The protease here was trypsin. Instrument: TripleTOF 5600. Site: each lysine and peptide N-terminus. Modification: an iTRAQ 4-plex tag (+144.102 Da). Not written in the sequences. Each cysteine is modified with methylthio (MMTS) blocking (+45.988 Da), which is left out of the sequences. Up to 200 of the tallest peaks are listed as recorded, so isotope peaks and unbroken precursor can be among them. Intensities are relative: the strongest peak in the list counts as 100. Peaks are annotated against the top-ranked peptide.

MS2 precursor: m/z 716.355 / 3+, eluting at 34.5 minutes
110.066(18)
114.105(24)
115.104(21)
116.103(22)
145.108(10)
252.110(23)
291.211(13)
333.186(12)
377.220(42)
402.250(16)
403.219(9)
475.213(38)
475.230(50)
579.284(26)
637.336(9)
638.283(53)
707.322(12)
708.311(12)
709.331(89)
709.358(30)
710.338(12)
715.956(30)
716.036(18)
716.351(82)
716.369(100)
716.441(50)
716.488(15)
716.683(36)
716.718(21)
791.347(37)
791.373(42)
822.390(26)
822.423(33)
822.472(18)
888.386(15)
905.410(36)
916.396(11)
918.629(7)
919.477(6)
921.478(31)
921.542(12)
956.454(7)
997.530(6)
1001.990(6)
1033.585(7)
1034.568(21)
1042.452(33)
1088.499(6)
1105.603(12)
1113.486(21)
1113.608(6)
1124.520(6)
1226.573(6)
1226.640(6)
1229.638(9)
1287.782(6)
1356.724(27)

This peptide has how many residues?
Residue count: 19.

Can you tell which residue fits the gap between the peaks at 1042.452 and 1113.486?
Gap 71.034: alanine (A), residue mass 71.037.

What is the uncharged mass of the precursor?
M = (m/z − 1.00728) × 3 = 2146.043 Da.

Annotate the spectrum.
114.105 is tag reporter, 115.104 is tag reporter, 116.103 is tag reporter, 252.110 is internal HN, 377.220 is y(3), 475.213 is y(4)-NH3, 475.230 is b(4), 579.284 is y(5), 638.283 is b(5), 709.331 is b(6), 710.338 is b(6) M+1, 791.347 is y(7), 822.423 is b(7), 888.386 is y(8)-NH3, 905.410 is y(8), 921.478 is b(8), 1034.568 is b(9), 1042.452 is y(9), 1105.603 is b(10), 1113.486 is y(10), 1226.573 is y(11), 1356.724 is b(12)

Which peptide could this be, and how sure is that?
ASGDYAIVIAHNPDSDTTR
Estimated probability: 99%

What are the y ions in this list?
y3, y5, y7, y8, y9, y10 and y11.

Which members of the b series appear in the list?
b4, b5, b6, b7, b8, b9, b10 and b12.

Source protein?
Large ribosomal subunit protein uL2z (RPL8A, P46286), residues 129 to 147.